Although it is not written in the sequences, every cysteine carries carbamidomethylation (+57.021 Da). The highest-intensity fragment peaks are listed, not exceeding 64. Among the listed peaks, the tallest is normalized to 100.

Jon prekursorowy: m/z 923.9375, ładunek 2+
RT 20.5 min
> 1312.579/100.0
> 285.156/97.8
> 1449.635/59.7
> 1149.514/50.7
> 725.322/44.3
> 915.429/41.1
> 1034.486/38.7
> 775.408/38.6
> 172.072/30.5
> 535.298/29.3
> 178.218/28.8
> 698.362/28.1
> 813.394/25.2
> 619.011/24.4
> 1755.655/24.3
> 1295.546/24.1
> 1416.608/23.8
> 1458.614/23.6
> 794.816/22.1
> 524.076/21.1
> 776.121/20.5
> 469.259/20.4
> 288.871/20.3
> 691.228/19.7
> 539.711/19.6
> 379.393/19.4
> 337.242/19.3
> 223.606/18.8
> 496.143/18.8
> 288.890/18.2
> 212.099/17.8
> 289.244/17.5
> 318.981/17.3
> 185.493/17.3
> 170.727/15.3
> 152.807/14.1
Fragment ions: 775.408 -> y7 | 1034.486 -> y10 +SGD | 1149.514 -> y11 +D | 1312.579 -> y12 +Y | 1449.635 -> y13 +H | 725.322 -> y13^2+ | 172.072 -> b2 +NG | 285.156 -> b3 +L | 535.298 -> b5 +IH | 698.362 -> b6 +Y | 813.394 -> b7 +D | 1458.614 -> b14 | 1295.546 -> y12-NH3 | 915.429 -> precursor-NH3^2+
Plausible peptides:
1. NGLIHYDSGDNSANNKK [0.99]
PTMs: none
Monoisotopic mass: 1845.8606 Da
Error: -0.1 ppm
Cleavages seen: 8 of 16
Protein's organism: Flavobacterium johnsoniae
Measured neutral mass: 1845.860 Da
Order taken from the database: N1-G2, S8-D10, N11-N14, N15-K17

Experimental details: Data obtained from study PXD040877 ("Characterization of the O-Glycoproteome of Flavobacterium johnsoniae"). Organism: Flavobacterium johnsoniae UW101. The sample was digested using trypsin. Data acquired on Orbitrap Fusion Lumos.